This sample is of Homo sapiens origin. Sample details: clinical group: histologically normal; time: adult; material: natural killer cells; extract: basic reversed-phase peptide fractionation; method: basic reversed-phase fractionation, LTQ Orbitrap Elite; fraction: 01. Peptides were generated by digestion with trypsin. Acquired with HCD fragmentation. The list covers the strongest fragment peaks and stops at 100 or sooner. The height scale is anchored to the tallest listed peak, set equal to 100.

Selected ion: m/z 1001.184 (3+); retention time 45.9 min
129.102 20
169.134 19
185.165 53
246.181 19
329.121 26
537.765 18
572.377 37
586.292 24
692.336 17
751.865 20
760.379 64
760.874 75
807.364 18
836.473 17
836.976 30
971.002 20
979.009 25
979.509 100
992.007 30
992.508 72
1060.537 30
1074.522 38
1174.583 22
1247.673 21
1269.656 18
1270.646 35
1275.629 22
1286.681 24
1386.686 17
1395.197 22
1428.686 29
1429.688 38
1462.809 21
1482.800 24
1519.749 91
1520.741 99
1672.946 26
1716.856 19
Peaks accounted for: y9 (1060.537), y10 +N (1174.583), y11 +T (1275.629), y13 +PF (1519.749), y13++ (760.379), y25++ (1395.197), b12 (1286.681), b14 +PV (1482.800), y13-NH3++ (751.865), y25-NH3++ (1386.686), b12-NH3 (1269.656), a2 (185.165), internal PSQEHL (692.336), y13++ iso1 (760.874), y13 iso1 (1520.741)
Top hit: VIPSQEHLN(+0.98)GPLPVPFTNGEIQKENSR
Estimated probability: 85%
Lower-ranked matches: VIPSQ(+0.98)EHLNGPLPVPFTNGEIQKENSR, 5%
The doubt is over which residue is modified.
PTMs: deamidation on N9 | Molecular formula: C132H209N37O43 | Bonds covered: 6 of 26 | Residues whose order the peaks leave open: V1-I2, P3-L12, P13-V14, P15-F16, G19-R27